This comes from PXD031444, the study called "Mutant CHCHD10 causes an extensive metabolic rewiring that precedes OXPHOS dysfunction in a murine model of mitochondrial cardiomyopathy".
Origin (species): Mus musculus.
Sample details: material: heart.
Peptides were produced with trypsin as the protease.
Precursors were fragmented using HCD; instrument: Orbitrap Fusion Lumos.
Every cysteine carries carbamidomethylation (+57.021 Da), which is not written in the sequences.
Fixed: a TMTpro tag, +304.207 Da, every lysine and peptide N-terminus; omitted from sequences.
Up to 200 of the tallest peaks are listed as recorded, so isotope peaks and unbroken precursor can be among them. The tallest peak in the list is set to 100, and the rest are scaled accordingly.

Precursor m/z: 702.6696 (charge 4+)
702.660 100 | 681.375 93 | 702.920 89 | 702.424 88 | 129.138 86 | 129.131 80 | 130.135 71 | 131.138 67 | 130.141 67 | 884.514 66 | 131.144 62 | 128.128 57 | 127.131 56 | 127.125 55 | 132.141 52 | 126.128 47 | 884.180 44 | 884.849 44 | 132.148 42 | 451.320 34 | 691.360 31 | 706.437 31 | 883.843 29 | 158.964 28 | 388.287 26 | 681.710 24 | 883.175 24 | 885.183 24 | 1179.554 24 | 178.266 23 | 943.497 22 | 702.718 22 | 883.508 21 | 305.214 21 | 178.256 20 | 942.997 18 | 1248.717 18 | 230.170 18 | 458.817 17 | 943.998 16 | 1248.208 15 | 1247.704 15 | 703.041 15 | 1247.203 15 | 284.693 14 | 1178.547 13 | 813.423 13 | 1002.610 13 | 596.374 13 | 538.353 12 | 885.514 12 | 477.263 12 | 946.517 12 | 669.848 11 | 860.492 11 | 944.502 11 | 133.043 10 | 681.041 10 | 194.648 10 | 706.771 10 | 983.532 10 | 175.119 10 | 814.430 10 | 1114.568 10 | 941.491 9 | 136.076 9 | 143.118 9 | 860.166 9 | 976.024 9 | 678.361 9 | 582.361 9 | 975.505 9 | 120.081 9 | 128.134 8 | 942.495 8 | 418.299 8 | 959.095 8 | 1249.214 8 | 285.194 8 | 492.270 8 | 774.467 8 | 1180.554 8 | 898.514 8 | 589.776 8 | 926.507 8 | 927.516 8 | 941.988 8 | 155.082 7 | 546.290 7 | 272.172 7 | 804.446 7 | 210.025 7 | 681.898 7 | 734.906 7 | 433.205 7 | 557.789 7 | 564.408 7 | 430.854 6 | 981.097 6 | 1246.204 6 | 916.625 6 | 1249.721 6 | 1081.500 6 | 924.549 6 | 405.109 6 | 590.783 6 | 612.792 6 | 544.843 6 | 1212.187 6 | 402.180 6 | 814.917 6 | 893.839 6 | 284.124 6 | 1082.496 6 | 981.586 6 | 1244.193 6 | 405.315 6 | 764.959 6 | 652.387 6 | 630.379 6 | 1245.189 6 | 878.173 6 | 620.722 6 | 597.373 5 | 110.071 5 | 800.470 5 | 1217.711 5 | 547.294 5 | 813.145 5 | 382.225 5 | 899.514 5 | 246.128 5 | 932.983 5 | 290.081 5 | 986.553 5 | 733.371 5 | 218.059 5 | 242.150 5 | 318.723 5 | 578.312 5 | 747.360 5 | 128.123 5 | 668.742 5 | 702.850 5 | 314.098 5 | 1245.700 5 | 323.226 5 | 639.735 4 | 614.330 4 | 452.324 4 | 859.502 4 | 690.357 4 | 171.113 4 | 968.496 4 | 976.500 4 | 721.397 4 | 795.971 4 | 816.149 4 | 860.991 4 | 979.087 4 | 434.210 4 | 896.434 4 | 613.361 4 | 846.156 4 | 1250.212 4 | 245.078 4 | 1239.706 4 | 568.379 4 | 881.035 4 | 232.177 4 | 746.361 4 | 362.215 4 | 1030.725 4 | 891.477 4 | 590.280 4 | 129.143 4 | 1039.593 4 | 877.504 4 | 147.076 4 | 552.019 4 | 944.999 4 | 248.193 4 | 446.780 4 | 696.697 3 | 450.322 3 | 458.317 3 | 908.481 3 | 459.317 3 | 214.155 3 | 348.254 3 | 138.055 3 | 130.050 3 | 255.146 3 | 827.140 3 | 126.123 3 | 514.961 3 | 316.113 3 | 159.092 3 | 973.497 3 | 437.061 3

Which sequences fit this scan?
GDVDISGPKLEGDIKVPR
Certainty: almost certain

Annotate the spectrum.
126.123 tag reporter; 126.128 tag reporter; 127.125 tag reporter; 127.131 tag reporter; 128.123 tag reporter; 128.128 tag reporter; 128.134 tag reporter; 129.131 tag reporter; 129.138 tag reporter; 129.143 tag reporter; 130.135 tag reporter; 130.141 tag reporter; 131.138 tag reporter; 131.144 tag reporter; 132.141 tag reporter; 132.148 tag reporter; 175.119 y1; 255.146 y2-NH3; 272.172 y2; 305.214 whole tag; 458.817 y5++; 459.317 y5++ iso1; 477.263 b2; 544.843 y7++; 620.722 y11+++; 639.735 y12+++; 668.742 y13+++; 691.360 b4; 706.437 y14+++; 706.771 y14+++ iso1; 795.971 b10++; 804.446 b5; 813.145 b15+++; 816.149 y17+++; 891.477 b6; 916.625 y5; 946.517 b13++; 959.095 y12++; 1002.610 y13++; 1217.711 y8

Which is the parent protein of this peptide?
AHNAK nucleoprotein (Ahnak, E9Q616), residues 3037 to 3054.

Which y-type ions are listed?
y1, y2, y5, y7, y8, y11, y12, y13, y14 and y17.

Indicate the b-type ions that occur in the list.
b2, b4, b5, b6, b10, b13 and b15.

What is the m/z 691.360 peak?
m/z 691.360 represents b4, namely the first 4 residues (GDVD), charge 1+.